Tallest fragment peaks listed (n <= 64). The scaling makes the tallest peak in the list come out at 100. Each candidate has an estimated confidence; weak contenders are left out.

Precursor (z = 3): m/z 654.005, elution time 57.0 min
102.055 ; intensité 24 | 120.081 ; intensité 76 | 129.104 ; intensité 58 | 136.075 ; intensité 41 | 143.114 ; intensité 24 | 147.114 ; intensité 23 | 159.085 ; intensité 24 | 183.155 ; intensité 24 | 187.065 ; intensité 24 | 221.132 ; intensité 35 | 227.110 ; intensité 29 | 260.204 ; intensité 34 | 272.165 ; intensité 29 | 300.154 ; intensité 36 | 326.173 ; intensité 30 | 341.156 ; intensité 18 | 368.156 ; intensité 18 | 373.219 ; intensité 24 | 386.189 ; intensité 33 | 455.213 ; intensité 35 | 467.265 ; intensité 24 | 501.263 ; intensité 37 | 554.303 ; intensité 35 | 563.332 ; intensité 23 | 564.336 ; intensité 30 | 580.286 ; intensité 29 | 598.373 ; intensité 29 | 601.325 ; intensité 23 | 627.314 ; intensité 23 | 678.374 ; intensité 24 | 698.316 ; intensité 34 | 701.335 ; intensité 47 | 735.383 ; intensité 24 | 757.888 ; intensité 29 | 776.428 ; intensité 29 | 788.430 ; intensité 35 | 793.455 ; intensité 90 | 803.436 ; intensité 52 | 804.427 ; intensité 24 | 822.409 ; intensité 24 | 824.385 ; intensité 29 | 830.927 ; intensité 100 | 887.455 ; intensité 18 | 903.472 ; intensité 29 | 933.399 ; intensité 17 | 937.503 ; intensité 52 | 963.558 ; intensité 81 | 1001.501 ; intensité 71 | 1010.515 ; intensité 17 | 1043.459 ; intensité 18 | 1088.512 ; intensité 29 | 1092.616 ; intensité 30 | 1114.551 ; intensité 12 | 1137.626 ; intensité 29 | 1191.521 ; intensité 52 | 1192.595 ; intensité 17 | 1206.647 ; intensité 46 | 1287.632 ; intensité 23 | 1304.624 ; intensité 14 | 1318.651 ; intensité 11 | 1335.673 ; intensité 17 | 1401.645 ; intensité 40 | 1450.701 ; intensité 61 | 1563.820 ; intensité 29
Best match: DAIPLDENEGIYVRDIK - 0.99
Modifications: none; Chemical formula: C86H138N22O30; Theoretical neutral mass: 1958.9949 Da; Share of listed intensity explained: 34%; Cleavages seen: 10 of 16; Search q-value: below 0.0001; Residues the ladder does not order: D1-A2, G10-I11, Y12-I16
Peak annotations: y14^2 (830.927), y6 (793.455), y8 (963.558), y12 (1450.701), y10 (1206.647), immonium Y (136.075), b3 (300.154), internal-PLDE (455.213), y9 (1092.616), a3 (272.165), y6-NH3 (776.428), y13 (1563.820), y14-NH3^2 (822.409), immonium E (102.055), y1 (147.114), y15^2 (887.455), y11 (1335.673), y11-NH3 (1318.651)

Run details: The sample was obtained from Cyprinus carpio. Sample details: material: skin mucus; treatment: non-exposed control; group: non-exposed control. Proteolysis: trypsin. Data were collected on TripleTOF 5600.